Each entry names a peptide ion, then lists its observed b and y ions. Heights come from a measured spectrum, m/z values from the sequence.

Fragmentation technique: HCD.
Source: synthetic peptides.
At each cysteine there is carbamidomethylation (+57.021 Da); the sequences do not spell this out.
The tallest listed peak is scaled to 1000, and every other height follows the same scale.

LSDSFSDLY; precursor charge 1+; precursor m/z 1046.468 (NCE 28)
[182.081, 20] [y1]
[201.123, 170] [b2]
[295.165, 140] [y2]
[316.150, 560] [b3]
[403.182, 500] [b4]
[410.192, 30] [y3]
[497.224, 70] [y4]
[550.251, 660] [b5]
[637.283, 220] [b6]
[644.293, 80] [y5]
[731.325, 20] [y6]
[752.310, 1000] [b7]
[865.394, 340] [b8]

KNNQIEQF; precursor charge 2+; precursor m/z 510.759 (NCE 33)
[166.086, 1000] [y1]
[294.145, 200] [y2]
[299.669, 30] [b5(2+)]
[357.188, 70] [b3]
[423.187, 50] [y3]
[485.247, 490] [b4]
[536.271, 70] [y4]
[598.331, 570] [b5]
[727.373, 480] [b6]
[855.432, 160] [b7]

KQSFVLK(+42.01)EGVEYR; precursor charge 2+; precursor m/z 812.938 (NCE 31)
[175.119, 90] [y1]
[257.161, 120] [b2]
[338.182, 280] [y2]
[344.193, 60] [b3]
[467.225, 80] [y3]
[491.261, 20] [b4]
[590.330, 90] [b5]
[623.315, 330] [y5]
[703.414, 60] [b6]
[752.357, 290] [y6]
[873.519, 70] [b7]
[922.463, 460] [y7]
[1002.562, 30] [b8]
[1035.547, 710] [y8]
[1134.615, 390] [y9]
[1158.652, 20] [b10]
[1281.684, 300] [y10]
[1287.694, 50] [b11]
[1368.716, 1000] [y11]
[1496.774, 280] [y12]

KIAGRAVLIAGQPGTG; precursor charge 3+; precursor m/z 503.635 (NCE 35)
[177.087, 604] [y2]
[234.108, 75] [y3]
[242.186, 94] [b2]
[331.161, 1000] [y4]
[348.729, 94] [b7(2+)]
[405.271, 358] [b8(2+)]
[461.813, 472] [b9(2+)]
[497.332, 358] [b10(2+)]
[525.843, 321] [b11(2+)]
[526.346, 170] [b5]
[589.872, 528] [b12(2+)]
[666.909, 19] [b14(2+)]
[696.452, 75] [b7]
[809.536, 189] [b8]
[922.620, 132] [b9]
[993.657, 38] [b10]
[1050.678, 226] [b11]

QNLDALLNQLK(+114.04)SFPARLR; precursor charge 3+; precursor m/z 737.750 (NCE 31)
[175.119, 50] [y1]
[243.109, 230] [b2]
[288.203, 10] [y2]
[306.701, 30] [y5(2+)]
[356.193, 80] [b3]
[380.235, 20] [y6(2+)]
[423.751, 50] [y7(2+)]
[471.220, 20] [b4]
[542.257, 20] [b5]
[544.820, 50] [y8(2+)]
[601.362, 50] [y9(2+)]
[612.394, 20] [y5]
[655.341, 10] [b6]
[665.391, 110] [y10(2+)]
[722.413, 630] [y11(2+)]
[778.955, 1000] [y12(2+)]
[835.497, 670] [y13(2+)]
[846.494, 10] [y7]
[871.015, 650] [y14(2+)]
[928.529, 880] [y15(2+)]
[985.071, 490] [y16(2+)]
[1042.092, 140] [y17(2+)]

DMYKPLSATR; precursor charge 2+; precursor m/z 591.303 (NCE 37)
[175.119, 120] [y1]
[247.075, 120] [b2]
[322.690, 30] [y6(2+)]
[386.737, 30] [y7(2+)]
[434.236, 60] [y4]
[547.320, 60] [y5]
[644.373, 1000] [y6]
[772.468, 140] [y7]
[935.531, 100] [y8]

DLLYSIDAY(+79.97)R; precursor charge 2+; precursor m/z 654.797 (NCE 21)
[175.119, 20] [y1]
[229.118, 530] [b2]
[342.202, 770] [b3]
[418.149, 50] [y2]
[484.200, 150] [y7(2+)]
[489.186, 60] [y3]
[505.266, 250] [b4]
[540.742, 410] [y8(2+)]
[592.298, 110] [b5]
[604.213, 400] [y4]
[705.382, 30] [b6]
[717.297, 270] [y5]
[804.329, 990] [y6]
[820.409, 10] [b7]
[967.392, 1000] [y7]
[1080.476, 180] [y8]

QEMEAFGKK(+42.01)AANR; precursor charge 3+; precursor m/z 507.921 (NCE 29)
[175.119, 40] [y1]
[258.108, 80] [b2]
[289.162, 30] [y2]
[301.174, 80] [y5(2+)]
[360.199, 170] [y3]
[365.222, 120] [y6(2+)]
[389.149, 30] [b3]
[393.733, 430] [y7(2+)]
[431.236, 380] [y4]
[467.267, 540] [y8(2+)]
[502.785, 1000] [y9(2+)]
[567.307, 670] [y10(2+)]
[601.342, 390] [y5]
[632.827, 710] [y11(2+)]
[697.348, 150] [y12(2+)]
[729.437, 50] [y6]
[786.458, 170] [y7]
[921.413, 50] [b8]
[933.526, 50] [y8]
[1004.564, 30] [y9]

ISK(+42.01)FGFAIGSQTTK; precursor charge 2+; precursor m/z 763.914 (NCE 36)
[147.113, 100] [y1]
[201.123, 90] [b2]
[248.160, 200] [y2]
[349.208, 310] [y3]
[371.229, 180] [b3]
[477.267, 120] [y4]
[564.299, 300] [y5]
[621.320, 1000] [y6]
[734.404, 550] [y7]
[805.441, 500] [y8]
[952.510, 210] [y9]
[1009.531, 810] [y10]
[1156.600, 580] [y11]
[1326.705, 30] [y12]
[1413.737, 40] [y13]